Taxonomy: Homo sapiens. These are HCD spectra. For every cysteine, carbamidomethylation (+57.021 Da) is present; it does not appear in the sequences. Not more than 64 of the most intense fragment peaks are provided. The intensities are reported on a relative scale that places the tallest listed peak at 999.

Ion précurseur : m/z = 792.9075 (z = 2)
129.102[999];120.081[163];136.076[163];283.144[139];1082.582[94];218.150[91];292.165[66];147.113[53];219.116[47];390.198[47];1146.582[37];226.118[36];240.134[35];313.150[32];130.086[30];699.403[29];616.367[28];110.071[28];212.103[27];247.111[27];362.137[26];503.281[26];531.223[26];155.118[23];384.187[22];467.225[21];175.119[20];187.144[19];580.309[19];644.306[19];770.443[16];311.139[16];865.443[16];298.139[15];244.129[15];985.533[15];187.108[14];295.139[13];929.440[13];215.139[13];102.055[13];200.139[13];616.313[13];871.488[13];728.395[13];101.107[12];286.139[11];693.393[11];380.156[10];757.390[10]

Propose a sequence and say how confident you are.
FYKPNTAM[Oxidation]LLGDAK
Probability correct: 0.99

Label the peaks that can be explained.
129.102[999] [y1-H2O];120.081[163] [immonium F];136.076[163] [immonium Y];283.144[139] [a2];1082.582[94] [y11-CH4SO];218.150[91] [y2];292.165[66] [none];147.113[53] [y1];219.116[47] [none];390.198[47] [y4];1146.582[37] [y11];226.118[36] [none];240.134[35] [none];313.150[32] [PNT internal];130.086[30] [y1-NH3];699.403[29] [y7-CH4SO];616.367[28] [y6];110.071[28] [none];212.103[27] [none];247.111[27] [none];362.137[26] [none];503.281[26] [y5];531.223[26] [PNTAM[Oxidation] internal];155.118[23] [none];384.187[22] [PNTA internal];467.225[21] [none];175.119[20] [none];187.144[19] [none];580.309[19] [none];644.306[19] [PNTAM[Oxidation]L internal];770.443[16] [y8-CH4SO];311.139[16] [b2];865.443[16] [none];298.139[15] [none];244.129[15] [none];985.533[15] [y10-CH4SO];187.108[14] [none];295.139[13] [PNT-H2O internal];929.440[13] [none];215.139[13] [none];102.055[13] [none];200.139[13] [y2-H2O];616.313[13] [none];871.488[13] [y9-CH4SO];728.395[13] [none];101.107[12] [immonium K];286.139[11] [LGD internal];693.393[11] [none];380.156[10] [none];757.390[10] [none]

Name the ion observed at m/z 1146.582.
m/z 1146.582, ion y11, the last 11 residues (PNTAMLLGDAK), charge 1+.